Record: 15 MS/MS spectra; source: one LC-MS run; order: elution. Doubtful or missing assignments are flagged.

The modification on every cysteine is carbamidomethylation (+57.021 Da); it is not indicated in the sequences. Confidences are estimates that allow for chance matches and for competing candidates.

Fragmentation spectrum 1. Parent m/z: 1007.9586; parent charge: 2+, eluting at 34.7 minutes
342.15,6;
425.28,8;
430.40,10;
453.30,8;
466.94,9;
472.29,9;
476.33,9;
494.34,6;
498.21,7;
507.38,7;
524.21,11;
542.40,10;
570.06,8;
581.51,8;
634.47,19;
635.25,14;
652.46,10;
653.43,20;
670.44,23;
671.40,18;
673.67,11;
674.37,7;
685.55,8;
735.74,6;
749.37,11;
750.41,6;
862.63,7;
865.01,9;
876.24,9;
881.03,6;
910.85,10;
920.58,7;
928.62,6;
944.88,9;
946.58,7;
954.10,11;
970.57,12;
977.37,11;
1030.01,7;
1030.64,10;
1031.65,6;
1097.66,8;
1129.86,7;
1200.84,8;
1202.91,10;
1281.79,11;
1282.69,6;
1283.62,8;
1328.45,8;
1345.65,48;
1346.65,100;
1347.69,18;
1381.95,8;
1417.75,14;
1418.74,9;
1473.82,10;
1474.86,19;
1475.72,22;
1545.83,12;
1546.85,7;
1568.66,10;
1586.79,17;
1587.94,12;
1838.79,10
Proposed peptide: SHLDAGSIEDFGDMQPPAK
Assignment confidence: 65%
Peaks accounted for:
ion	m/z
a4	425.28
b4	453.30
b5	524.21
b6	581.51
y6-H2O	653.43
y12²⁺	674.37
y13-NH3	1417.75
y13-NH3 iso1	1418.74
b14	1475.72
y15-NH3	1545.83
y15-NH3 iso1	1546.85
b15-NH3	1586.79
b15-NH3 iso1	1587.94

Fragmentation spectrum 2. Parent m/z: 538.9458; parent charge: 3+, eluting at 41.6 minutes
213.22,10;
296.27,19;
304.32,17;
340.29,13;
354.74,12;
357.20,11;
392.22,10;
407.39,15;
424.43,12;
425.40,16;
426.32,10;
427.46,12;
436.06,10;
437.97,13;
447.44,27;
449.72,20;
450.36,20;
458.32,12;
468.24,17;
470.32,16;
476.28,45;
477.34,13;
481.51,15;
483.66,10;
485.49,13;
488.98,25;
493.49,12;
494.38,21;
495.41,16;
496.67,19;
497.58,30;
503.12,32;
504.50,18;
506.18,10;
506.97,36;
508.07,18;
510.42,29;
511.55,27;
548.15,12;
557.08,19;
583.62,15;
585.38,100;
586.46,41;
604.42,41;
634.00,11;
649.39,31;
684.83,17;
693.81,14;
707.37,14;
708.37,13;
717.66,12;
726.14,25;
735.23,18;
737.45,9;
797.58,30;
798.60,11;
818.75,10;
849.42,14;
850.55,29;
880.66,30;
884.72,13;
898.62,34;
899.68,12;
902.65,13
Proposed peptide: unidentified

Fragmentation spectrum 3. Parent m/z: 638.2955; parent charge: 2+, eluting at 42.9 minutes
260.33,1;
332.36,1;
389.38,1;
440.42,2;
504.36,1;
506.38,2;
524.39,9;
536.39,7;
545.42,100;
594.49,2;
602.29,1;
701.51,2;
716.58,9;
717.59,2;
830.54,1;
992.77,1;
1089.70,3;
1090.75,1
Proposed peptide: GEPGSCALDEIK
Assignment confidence: 90%
Peaks accounted for:
ion	m/z
y2	260.33
y3	389.38
y4	504.36
y10-H2O²⁺	536.39
y10²⁺	545.42
y7-H2O	830.54
y10	1089.70
y10 iso1	1090.75

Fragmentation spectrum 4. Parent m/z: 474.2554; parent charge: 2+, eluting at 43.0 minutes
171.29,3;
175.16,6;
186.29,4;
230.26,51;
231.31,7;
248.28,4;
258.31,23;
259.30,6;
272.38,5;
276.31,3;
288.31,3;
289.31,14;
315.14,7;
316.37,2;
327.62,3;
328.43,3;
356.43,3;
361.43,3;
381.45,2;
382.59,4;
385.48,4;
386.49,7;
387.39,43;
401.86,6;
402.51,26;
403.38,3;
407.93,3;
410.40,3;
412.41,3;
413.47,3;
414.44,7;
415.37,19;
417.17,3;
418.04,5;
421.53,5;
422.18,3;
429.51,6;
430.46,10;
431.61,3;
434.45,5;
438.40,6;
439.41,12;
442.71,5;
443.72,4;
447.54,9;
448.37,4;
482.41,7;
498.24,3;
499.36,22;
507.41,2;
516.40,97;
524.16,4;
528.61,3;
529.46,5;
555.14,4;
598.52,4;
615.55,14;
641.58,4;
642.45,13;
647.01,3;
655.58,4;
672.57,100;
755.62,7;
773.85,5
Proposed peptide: QFGVNLNR
Assignment confidence: 99%
Peaks accounted for:
ion	m/z
y1	175.16
a2	248.28
b2-H2O	258.31
b2	276.31
y2	289.31
y3	402.51
y3 iso1	403.38
b4-NH3	415.37
y4-NH3	499.36
y4	516.40
b5-NH3	529.46
y5	615.55
b6-NH3	642.45
y6	672.57

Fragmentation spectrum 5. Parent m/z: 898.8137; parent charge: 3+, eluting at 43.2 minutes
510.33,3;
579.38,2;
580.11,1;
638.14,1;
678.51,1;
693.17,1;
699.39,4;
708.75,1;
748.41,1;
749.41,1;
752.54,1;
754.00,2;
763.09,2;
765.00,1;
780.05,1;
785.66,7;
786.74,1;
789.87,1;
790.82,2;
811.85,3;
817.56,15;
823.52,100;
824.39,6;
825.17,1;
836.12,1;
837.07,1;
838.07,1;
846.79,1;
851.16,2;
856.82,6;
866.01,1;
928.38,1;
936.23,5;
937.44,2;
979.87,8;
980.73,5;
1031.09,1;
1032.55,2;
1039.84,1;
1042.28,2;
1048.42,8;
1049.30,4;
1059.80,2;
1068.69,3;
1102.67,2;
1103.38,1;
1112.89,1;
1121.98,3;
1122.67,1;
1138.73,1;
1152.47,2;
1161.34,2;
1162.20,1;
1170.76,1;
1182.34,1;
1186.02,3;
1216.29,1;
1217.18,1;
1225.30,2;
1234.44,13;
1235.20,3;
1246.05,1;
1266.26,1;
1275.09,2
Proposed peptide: KVPGAFHSVTTPAQVQRPSSQSASVK
Assignment confidence: 90%
Peaks accounted for:
ion	m/z
y15²⁺	785.66
y24³⁺	823.52
y18²⁺	936.23
y19²⁺	979.87
y20²⁺	1048.42
b21²⁺	1102.67
y24²⁺	1234.44

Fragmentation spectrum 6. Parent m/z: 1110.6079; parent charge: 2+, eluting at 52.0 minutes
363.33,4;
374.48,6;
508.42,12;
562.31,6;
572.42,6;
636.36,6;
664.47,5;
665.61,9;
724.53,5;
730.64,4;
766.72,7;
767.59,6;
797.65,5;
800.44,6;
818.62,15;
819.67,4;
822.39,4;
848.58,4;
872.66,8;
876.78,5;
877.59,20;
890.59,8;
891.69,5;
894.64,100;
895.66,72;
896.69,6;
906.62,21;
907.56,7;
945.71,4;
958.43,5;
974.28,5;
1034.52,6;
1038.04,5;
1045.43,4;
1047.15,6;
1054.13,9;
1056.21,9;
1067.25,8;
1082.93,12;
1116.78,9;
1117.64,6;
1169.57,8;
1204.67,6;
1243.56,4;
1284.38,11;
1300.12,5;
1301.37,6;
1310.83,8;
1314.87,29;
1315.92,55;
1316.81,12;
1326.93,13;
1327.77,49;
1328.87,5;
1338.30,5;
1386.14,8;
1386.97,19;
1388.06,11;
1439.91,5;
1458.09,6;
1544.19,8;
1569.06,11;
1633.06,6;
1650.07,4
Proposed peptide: GPPQQQQAAPLPLPPQPAGSIK
Assignment confidence: 90%
Peaks accounted for:
ion	m/z
b4-NH3	363.33
b5	508.42
y6	572.42
b6	636.36
y8	797.65
b8-NH3	818.62
b8-NH3 iso1	819.67
y9-NH3	877.59
y9	894.64
y9 iso1	895.66
b9	906.62
b9 iso1	907.56
b11	1116.78
b11 iso1	1117.64
y13	1314.87
b13	1326.93
y15-NH3	1439.91

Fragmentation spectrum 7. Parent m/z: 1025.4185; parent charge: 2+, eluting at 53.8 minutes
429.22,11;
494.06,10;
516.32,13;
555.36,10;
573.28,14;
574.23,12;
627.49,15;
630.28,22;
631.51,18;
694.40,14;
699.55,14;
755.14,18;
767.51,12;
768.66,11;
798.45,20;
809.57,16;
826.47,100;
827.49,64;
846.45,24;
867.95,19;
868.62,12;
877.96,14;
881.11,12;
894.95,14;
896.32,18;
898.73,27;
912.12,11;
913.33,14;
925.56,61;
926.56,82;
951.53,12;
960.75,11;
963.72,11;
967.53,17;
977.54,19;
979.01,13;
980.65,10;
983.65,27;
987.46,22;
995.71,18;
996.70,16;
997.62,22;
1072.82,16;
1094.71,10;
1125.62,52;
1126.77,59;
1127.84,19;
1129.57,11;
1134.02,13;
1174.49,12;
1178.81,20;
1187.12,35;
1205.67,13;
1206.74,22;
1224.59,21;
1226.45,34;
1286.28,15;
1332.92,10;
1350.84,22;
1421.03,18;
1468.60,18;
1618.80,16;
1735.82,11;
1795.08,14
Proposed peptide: no confident match

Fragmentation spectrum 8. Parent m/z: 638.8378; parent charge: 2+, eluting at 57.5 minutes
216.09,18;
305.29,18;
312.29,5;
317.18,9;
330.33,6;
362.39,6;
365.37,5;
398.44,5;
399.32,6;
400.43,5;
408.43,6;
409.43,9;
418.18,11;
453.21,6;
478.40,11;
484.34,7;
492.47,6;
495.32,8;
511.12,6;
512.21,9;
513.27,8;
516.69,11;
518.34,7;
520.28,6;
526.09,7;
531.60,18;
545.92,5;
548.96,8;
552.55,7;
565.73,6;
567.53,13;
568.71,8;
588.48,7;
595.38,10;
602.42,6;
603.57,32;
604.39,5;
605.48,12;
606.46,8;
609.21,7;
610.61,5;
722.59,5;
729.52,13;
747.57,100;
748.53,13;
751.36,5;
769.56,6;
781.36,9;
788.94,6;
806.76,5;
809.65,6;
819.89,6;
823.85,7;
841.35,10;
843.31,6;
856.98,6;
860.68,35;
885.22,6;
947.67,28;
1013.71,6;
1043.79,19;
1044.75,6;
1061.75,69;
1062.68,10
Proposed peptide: SQNSIESILSAK
Assignment confidence: 99%
Peaks accounted for:
ion	m/z
b2	216.09
y3	305.29
b3-H2O	312.29
b3	330.33
b4-H2O	399.32
y5 or y10²⁺	531.60
y11²⁺	595.38
y7-H2O or b7-NH3	729.52
y7	747.57
y7 iso1	748.53
y8	860.68
y9	947.67
y10-H2O	1043.79
y10	1061.75
y10 iso1	1062.68

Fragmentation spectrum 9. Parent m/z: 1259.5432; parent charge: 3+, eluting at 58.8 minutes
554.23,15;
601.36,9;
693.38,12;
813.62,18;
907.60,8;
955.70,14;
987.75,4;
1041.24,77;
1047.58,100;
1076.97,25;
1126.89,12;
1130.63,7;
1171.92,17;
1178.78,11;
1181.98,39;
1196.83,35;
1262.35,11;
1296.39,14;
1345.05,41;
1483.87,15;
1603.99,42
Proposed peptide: not identified

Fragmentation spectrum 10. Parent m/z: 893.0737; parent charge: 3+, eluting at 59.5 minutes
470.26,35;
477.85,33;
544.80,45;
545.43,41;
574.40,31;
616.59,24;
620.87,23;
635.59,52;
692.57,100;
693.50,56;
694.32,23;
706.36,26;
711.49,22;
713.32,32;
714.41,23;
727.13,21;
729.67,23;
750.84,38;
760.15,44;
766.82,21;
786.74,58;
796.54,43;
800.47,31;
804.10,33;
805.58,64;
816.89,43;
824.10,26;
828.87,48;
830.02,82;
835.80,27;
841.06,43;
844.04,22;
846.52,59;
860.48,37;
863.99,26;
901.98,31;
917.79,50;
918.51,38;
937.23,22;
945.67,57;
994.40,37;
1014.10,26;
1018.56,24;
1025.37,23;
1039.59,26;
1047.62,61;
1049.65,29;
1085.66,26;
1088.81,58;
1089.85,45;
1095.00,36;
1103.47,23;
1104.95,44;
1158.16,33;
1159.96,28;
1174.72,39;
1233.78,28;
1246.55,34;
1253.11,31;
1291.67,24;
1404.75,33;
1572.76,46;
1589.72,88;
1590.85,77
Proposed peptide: unknown

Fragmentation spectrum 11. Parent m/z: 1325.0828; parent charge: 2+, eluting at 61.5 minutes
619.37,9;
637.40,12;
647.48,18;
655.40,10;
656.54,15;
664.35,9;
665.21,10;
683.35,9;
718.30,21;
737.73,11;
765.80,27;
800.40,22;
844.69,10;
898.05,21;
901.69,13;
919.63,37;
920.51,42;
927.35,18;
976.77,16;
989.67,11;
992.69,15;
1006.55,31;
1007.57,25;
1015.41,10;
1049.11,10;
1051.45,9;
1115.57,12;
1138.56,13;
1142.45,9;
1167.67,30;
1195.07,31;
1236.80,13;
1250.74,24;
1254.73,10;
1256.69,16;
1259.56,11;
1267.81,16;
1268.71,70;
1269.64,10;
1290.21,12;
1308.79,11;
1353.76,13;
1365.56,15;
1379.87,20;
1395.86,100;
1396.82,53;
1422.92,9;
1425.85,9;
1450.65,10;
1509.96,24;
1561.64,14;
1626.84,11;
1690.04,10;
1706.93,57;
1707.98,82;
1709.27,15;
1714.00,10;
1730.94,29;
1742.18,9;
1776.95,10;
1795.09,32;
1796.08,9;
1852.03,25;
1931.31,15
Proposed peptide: YVNCFDGSPTIQTCSPGTLFNDR
Assignment confidence: 90%
Peaks accounted for:
ion	m/z
y5-NH3	647.48
a5	656.54
y5	664.35
y6	765.80
y8-H2O	901.69
y8	919.63
y9-NH3	989.67
y9	1006.55
y9 iso1	1007.57
b11-H2O	1236.80
y11-NH3	1250.74
b11	1254.73
y11	1267.81
y12	1395.86
y12 iso1	1396.82
b14-NH3	1626.84
y15-NH3	1690.04
y15	1706.93
b15-NH3	1714.00
b15	1730.94
y16-NH3	1776.95

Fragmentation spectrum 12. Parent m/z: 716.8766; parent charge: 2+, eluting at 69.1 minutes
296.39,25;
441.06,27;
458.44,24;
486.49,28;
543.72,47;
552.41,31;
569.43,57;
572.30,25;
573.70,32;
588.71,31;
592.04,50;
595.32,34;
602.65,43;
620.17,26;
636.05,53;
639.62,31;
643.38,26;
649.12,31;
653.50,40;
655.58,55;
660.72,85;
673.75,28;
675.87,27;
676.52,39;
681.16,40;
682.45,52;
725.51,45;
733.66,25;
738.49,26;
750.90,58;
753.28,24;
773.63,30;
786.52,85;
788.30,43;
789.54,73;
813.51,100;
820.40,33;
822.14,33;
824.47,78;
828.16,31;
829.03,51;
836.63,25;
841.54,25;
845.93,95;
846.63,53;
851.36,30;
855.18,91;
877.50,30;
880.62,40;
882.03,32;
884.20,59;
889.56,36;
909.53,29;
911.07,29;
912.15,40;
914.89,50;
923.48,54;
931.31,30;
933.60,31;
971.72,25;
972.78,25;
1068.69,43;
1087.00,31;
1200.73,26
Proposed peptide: no peptide assigned

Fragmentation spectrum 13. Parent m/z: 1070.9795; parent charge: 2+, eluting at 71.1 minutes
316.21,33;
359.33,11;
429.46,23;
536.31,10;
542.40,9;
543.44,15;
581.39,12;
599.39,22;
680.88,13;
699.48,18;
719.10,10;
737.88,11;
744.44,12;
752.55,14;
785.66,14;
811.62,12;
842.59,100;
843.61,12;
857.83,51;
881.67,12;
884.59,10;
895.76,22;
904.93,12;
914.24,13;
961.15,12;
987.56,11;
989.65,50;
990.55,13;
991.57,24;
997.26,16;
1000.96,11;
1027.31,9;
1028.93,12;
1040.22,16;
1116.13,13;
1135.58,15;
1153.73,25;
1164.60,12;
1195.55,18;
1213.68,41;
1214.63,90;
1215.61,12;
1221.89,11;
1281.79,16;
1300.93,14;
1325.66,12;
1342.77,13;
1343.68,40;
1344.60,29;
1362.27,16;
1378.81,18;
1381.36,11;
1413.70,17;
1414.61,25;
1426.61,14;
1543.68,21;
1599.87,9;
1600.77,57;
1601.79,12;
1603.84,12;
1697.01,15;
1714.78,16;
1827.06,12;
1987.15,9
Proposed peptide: not identified

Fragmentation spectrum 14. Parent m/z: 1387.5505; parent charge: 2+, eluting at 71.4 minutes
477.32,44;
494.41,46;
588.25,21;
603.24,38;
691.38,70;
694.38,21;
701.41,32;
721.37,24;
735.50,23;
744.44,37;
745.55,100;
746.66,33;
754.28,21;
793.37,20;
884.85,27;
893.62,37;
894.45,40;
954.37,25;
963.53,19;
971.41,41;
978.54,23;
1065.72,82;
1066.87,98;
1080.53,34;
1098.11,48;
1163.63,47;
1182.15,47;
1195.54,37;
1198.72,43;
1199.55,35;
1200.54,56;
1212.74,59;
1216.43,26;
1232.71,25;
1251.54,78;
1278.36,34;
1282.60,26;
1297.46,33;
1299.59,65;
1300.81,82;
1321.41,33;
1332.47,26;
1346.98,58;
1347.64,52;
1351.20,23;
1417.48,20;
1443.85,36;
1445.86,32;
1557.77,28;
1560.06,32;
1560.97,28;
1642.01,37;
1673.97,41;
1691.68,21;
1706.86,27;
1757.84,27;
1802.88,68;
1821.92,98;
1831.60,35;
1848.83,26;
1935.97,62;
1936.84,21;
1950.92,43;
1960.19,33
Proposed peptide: YTDSNGNSDDM[Oxidation]DGSSFSSFYSSFIK
Assignment confidence: 90%
Peaks accounted for:
ion	m/z
y4	494.41
b7-NH3	735.50
y6	744.44
b9	954.37
y8	978.54
y9	1065.72
y10	1212.74
b11	1216.43
y11-NH3	1282.60
y11	1299.59
y13	1443.85
b16-H2O	1691.68
y17	1935.97
y17 iso1	1936.84

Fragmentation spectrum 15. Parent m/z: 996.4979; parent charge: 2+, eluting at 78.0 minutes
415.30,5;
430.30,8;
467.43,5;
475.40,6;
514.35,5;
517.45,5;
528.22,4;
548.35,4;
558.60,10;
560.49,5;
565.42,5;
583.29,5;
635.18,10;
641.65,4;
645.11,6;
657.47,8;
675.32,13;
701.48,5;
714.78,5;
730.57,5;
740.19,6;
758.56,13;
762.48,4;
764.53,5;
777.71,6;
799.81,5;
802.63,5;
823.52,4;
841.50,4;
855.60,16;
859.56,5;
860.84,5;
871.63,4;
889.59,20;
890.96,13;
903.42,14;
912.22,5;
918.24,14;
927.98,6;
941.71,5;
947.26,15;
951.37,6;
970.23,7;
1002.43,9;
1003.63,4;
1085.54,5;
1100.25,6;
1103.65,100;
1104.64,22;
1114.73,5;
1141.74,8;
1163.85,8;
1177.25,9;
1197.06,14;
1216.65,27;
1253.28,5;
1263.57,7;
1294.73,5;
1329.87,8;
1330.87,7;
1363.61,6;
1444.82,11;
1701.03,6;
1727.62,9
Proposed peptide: TFIWDLITPTEDGEVQK
Assignment confidence: 90%
Peaks accounted for:
ion	m/z
b4	548.35
y5	560.49
y6-H2O	657.47
y6	675.32
b6-H2O	758.56
b7-H2O	871.63
b7	889.59
y9	1002.43
y10-H2O	1085.54
y10	1103.65
y10 iso1	1104.64
y11	1216.65
y12	1329.87
y12 iso1	1330.87
y13	1444.82

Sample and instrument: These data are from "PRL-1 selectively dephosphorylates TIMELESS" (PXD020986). This one is from Drosophila melanogaster. tagged TIM or PER with kinases, plus PRL-1 or PRL-1 dsRNA. Recorded for this sample: strain: S2; material: cells, immunoprecipitated gel band. Digest: trypsin. Instrument: LTQ Orbitrap Elite (fragmentation by CID). MS2 resolution: low (0.5 m/z tolerance).